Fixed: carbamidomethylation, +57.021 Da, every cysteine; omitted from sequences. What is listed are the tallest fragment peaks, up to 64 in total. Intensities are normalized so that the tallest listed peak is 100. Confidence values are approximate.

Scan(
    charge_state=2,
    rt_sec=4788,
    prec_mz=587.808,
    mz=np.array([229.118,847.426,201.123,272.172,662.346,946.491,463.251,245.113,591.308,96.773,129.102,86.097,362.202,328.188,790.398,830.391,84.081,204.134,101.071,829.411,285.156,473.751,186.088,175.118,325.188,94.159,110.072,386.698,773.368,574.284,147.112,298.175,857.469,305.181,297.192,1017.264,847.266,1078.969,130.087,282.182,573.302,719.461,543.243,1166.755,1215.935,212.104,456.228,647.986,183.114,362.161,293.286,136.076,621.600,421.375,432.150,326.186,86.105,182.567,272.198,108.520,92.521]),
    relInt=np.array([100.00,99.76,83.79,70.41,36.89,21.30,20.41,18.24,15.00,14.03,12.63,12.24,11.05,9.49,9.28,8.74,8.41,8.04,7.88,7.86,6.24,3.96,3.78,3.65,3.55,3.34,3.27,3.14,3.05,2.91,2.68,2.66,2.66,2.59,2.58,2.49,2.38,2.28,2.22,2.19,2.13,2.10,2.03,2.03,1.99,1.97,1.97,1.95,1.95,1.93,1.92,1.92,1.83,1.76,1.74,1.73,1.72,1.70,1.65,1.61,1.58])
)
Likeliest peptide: DLVGQAQTGTGK (prob. 0.99)
Modifications: none; Monoisotopic mass: 1173.5990 Da; Residues whose order the peaks leave open: D1-L2
Assignments: 84.081 [imm. K-NH3]; 86.097 [imm. L/I]; 101.071 [imm. Q]; 129.102 [y1-H2O]; 130.087 [y1-NH3]; 147.112 [y1]; 186.088 [int. GQ]; 201.123 [a2]; 204.134 [y2]; 229.118 [b2]; 285.156 [int. VGQ]; 305.181 [y3]; 328.188 [b3]; 362.202 [y4]; 386.698 [y8-H2O++]; 463.251 [y5]; 473.751 [y10++]; 573.302 [y6-H2O]; 574.284 [y6-NH3]; 591.308 [y6]; 662.346 [y7]; 790.398 [y8]; 829.411 [y9-H2O]; 830.391 [y9-NH3]; 847.426 [y9]; 946.491 [y10]

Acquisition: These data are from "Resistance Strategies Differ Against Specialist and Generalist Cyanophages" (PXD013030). Experimental condition: organism: Synechococcus; treatment: cyanophage infection. Digestion: trypsin. The instrument was Q Exactive, and the fragmentation method was HCD.